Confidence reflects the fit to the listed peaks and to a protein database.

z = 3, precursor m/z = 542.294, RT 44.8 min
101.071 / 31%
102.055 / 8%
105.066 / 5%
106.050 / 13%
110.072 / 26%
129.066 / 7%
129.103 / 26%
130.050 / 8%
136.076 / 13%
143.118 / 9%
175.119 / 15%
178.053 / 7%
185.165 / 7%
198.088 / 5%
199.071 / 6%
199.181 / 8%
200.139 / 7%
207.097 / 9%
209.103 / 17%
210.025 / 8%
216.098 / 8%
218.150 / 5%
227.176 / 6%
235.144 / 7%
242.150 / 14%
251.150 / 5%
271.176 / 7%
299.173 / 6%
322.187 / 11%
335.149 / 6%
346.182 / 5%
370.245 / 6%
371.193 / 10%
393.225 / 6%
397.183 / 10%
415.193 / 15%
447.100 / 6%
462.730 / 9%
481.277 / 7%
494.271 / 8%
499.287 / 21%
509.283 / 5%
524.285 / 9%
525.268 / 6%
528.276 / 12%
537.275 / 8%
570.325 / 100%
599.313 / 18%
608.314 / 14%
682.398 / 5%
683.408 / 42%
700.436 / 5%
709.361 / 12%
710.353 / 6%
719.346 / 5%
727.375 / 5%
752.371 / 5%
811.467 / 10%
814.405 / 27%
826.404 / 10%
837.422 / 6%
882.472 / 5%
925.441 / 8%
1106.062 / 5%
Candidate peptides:
1. KAAVEALQSQALHATS (0.99)
Modified residues: none | Molecular formula: C69H117N21O24 | Neutral mass: 1623.860 Da | Stretches of unproven order: K1-A2, H13-A14
Interpreted peaks:
570.325,b6
683.408,b7
101.071,immonium Q
814.405,y8
110.072,immonium H
499.287,b5
599.313,y6
209.103,HA internal
415.193,y4
242.150,LQ internal
106.050,y1
709.361,y7-H2O
528.276,y5
322.187,ALH internal
371.193,AAVE internal
397.183,y4-H2O
811.467,b8
207.097,y2
462.730,y9-H2O^2
925.441,y9-NH3
102.055,immonium E
216.098,QS internal
200.139,b2
271.176,b3
481.277,b5-H2O
710.353,y7-NH3
393.225,ALHA internal
370.245,b4
251.150,LH internal
727.375,y7
198.088,QS-H2O internal

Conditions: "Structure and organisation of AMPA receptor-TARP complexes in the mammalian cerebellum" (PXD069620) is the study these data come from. Taxon: Sus scrofa domesticus. Enzymatic digestion was performed using trypsin. Fragmentation: HCD; instrument: Q Exactive Plus.